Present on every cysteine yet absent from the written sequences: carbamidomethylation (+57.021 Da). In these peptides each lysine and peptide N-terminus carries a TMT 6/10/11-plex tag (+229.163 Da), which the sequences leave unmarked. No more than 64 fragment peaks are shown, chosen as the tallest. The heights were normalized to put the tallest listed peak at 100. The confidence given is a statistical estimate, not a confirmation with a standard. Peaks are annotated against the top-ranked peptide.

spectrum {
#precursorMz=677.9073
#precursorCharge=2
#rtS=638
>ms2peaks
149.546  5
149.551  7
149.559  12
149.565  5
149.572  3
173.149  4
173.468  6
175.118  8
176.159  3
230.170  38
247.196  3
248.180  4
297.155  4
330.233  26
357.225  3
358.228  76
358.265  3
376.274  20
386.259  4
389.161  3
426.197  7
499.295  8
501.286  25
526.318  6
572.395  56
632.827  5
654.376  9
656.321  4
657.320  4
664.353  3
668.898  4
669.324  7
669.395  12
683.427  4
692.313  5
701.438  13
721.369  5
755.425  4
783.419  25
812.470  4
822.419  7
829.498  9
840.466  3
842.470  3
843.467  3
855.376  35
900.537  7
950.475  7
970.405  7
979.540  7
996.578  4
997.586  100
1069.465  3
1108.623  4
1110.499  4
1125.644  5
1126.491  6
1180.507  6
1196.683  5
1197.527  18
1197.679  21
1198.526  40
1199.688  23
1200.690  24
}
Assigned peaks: 376.274 y1 | 572.395 y3 | 701.438 y4 | 829.498 y5 | 900.537 y6 | 997.586 y7 | 499.295 y7^2 | 358.228 b1 | 526.318 b3 | 654.376 b4 | 783.419 b5 | 979.540 b7 | 358.265 y1-H2O | 683.427 y4-H2O | 812.470 y5-NH3 | 330.233 a1 | 755.425 a5 | 668.898 p-H2O^2 | 669.395 p-NH3^2 | 297.155 internal PAQ | 426.197 internal PAQE | 230.170 intact tag
Rank 1: QPAQEPVK
Confidence: confident, 99%
Lower-ranked matches: none in contention
Calculated mass: 1353.8022 Da; Intensity explained: 55%; Backbone bonds with an ion: 6 of 7; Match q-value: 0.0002; Protein match: Actin cytoskeleton-regulatory complex protein PAN1 (CTHT_0023240, G0S4R3); Protein positions: 878-885; Protein's organism: Chaetomium thermophilum; Observed mass: 1353.800 Da; Order taken from the database: P6-V7

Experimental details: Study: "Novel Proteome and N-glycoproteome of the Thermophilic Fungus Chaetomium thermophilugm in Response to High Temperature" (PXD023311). The sample was taken from Thermochaetoides thermophila. The sample: strain: CGMCC 3.17990; material: mycelium; medium: CCM medium; time: 3 days growth; temperature: 30, 50 and 55 °C mixed in one TMT set; fraction: 14. Digestion protease: trypsin. Data were collected with HCD fragmentation on Q Exactive Plus.